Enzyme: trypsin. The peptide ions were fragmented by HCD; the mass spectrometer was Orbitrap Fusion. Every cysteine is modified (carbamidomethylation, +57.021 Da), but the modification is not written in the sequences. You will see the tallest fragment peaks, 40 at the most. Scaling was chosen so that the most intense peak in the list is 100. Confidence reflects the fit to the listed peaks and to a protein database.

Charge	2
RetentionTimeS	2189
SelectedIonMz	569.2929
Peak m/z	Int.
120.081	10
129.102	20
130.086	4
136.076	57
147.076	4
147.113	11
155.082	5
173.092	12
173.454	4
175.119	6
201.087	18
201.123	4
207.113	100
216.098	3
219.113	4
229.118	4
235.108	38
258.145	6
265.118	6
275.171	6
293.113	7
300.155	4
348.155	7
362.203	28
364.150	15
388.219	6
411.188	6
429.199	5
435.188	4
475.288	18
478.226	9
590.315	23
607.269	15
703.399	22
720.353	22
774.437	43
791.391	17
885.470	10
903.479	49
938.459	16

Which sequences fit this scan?
AYEALDISQK (prob. 99%)

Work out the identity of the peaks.
| m/z | ion |
|---|---|
| 207.113 | a2 |
| 136.076 | immonium Y |
| 903.479 | y8 |
| 774.437 | y7 |
| 235.108 | b2 |
| 362.203 | y3 |
| 590.315 | y5 |
| 703.399 | y6 |
| 129.102 | y1-18 |
| 475.288 | y4 |
| 364.150 | b3 |
| 147.113 | y1 |
| 885.470 | y8-18 |
| 293.113 | YE internal |
| 265.118 | YE-28 internal |
| 275.171 | y2 |
| 258.145 | y2-17 |
| 429.199 | EALD internal |
| 130.086 | y1-17 |
| 435.188 | b4 |
| 229.118 | LD internal |
| 300.155 | ALD internal |
| 201.123 | IS internal |
| 216.098 | SQ internal |
Likely also present: AEFALETSDR, charge 2, m/z 569.77; its peaks: y1 175.119, b2 201.087, b3 348.155, y4 478.226, y5 607.269, y6 720.353, y7 791.391, y8 938.459